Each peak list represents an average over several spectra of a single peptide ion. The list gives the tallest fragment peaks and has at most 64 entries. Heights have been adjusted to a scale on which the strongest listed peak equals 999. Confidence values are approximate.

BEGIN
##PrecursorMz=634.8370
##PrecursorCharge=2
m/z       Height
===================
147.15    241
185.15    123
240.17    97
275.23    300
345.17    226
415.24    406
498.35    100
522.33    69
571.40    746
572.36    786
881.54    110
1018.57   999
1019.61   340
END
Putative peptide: LHALLAEMDQK
Est. probability: 90%
Modifications: none
Chemical formula: C55H93N15O17S
Explained intensity: 41%
Bonds covered: 3 of 10
Order not fixed by the main ion series: L1-H2, A3-D9
Marked peaks:
147.15 → y1
275.23 → y2
1018.57 → y9
1019.61 → y9 13C

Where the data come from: Material from Zea mays was analysed. The experiment used HCD for fragmentation. MS2 resolution: low (0.5 m/z tolerance).